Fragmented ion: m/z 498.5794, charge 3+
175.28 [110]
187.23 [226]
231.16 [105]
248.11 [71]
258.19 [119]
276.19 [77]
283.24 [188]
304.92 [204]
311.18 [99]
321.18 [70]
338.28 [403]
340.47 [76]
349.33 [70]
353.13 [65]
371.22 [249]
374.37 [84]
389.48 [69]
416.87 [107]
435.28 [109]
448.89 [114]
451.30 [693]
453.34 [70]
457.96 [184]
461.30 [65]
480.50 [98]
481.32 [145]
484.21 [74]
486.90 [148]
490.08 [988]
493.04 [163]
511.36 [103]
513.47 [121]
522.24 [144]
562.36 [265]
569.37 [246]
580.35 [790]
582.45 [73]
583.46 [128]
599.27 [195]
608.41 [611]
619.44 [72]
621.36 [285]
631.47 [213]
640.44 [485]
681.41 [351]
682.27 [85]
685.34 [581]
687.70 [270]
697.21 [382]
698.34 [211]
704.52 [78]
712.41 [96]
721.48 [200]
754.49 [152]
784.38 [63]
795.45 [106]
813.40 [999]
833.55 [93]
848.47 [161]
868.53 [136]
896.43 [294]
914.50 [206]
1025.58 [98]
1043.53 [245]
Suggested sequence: TLRPDDDTEIYR
Posterior probability: 0.99
Chemical formula: C63H100N18O24
Error: +0.4 ppm
Bonds covered: 9 of 11
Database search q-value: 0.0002
Measured neutral mass: 1492.716 Da
Peak assignments: 175.28 y(1)+, 338.28 y(2)+, 451.30 y(3)+, 580.35 y(4)+, 681.41 y(5)+, 640.44 y(10)++, 697.21 y(11)++, 371.22 b(3)+, 583.46 b(5)+, 813.40 b(7)+, 914.50 b(8)+, 457.96 b(8)++, 1043.53 b(9)+, 522.24 b(9)++, 321.18 y(2)-NH3+, 631.47 y(10)-H2O++, 795.45 b(7)-H2O+, 896.43 b(8)-H2O+, 448.89 b(8)-H2O++, 187.23 a(2)+, 562.36 y(9)++ or y(4)-H2O+, 682.27 y(5)+ 13C

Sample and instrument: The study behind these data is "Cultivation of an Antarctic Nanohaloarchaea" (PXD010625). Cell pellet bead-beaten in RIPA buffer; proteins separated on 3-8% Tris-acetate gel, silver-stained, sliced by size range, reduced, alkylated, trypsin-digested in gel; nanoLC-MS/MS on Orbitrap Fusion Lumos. The sample: run type: fraction series; organism: Candidatus Nanohaloarchaeum antarcticus with Halorubrum lacusprofundi (enrichment co-culture); material: cells (whole cell protein extract); extract: SDS-PAGE gel slice, in-gel trypsin digest; fraction: gel slice 52-95 kDa. Protein cleavage by trypsin. MS used: Orbitrap Fusion Lumos. Low-resolution MS/MS; allow 0.5 m/z on fragment masses.